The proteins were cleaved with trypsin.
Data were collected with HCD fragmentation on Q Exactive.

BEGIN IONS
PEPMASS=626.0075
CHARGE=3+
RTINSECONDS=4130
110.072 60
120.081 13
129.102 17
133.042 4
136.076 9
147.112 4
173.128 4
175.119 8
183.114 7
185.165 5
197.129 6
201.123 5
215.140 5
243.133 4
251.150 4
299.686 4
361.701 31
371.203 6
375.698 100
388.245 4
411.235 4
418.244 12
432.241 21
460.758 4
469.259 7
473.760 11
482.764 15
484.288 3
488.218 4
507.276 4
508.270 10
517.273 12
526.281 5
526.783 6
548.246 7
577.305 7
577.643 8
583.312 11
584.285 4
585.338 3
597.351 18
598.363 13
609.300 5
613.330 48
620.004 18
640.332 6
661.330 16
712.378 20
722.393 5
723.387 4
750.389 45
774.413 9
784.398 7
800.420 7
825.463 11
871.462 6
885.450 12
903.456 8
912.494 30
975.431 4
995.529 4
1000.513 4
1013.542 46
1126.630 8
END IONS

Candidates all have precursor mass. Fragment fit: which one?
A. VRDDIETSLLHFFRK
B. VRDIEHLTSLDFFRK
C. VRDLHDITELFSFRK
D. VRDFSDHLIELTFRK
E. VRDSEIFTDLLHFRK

Option B. Matched ions (b and y): 4 for A, 17 for B, 3 for C, 2 for D and 2 for E.

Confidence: 99%
Fragment matches: [(110.072, "imm H"), (120.081, "b(2)-NH3++"), (129.102, "y(1)-H2O"), (147.112, "y(1)"), (173.128, "internal SL-CO"), (183.114, "internal SL-H2O"), (197.129, "internal LT-H2O"), (201.123, "internal SL"), (215.140, "internal LT"), (243.133, "internal IE"), (251.150, "internal HL"), (371.203, "b(3)"), (375.698, "b(6)++"), (432.241, "b(7)++"), (473.760, "b(8)-H2O++"), (482.764, "b(8)++"), (484.288, "b(4)"), (507.276, "y(8)++"), (517.273, "b(9)-H2O++"), (526.281, "b(9)++"), (526.783, "b(9)++ M+1"), (585.338, "a(5)"), (597.351, "y(4)"), (613.330, "b(5)"), (620.004, "parent-H2O+++"), (640.332, "b(11)++"), (712.378, "y(5)"), (722.393, "a(6)"), (750.389, "b(6)"), (825.463, "y(6)"), (912.494, "y(7)"), (995.529, "y(8)-H2O"), (1013.542, "y(8)"), (1126.630, "y(9)")]